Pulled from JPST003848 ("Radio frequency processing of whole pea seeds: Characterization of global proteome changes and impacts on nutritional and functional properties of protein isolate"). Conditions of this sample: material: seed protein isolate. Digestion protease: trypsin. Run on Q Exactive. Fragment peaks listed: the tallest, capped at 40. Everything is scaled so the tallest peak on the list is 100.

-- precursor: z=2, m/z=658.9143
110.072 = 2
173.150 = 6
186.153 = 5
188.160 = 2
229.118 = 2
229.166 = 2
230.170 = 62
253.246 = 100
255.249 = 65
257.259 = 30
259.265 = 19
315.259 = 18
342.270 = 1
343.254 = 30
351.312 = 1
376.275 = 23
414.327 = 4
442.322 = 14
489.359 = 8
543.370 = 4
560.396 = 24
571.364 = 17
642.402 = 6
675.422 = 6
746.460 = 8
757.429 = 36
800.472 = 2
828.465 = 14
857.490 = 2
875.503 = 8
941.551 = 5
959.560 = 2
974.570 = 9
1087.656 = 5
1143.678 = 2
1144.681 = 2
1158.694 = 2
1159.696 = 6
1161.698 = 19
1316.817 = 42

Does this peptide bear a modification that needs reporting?
Yes. On the peptide: a TMT 6/10/11-plex tag on the N-terminus and a TMT 6/10/11-plex tag on K8.

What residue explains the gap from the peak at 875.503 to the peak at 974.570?
They sit 99.067 apart, and that matches valine (V) (residue mass 99.068).

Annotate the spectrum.
376.275 is y1; 489.359 is y2; 560.396 is y3; 675.422 is y4; 746.460 is y5; 875.503 is y6; 974.570 is y7; 343.254 is b1; 442.322 is b2; 571.364 is b3; 642.402 is b4; 757.429 is b5; 828.465 is b6; 941.551 is b7; 857.490 is y6-H2O; 315.259 is a1; 414.327 is a2; 543.370 is a3; 800.472 is a6; 1316.817 is parent; 230.170 is whole tag

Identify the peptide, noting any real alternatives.
[TMT6plex]-LVEADALK[TMT6plex]
Confidence: near certain

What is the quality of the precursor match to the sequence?
The computed m/z is 658.9131; the error is therefore +1.8 ppm.

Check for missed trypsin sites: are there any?
The peptide contains none.

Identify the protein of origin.
UTP--glucose-1-phosphate uridylyltransferase (KIW84_054109, A0A9D5AHV9, Pisum sativum), residues 276 to 283; the same sequence is also encoded elsewhere (other genes: 5).

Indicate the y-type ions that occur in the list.
y1, y2, y3, y4, y5, y6 and y7.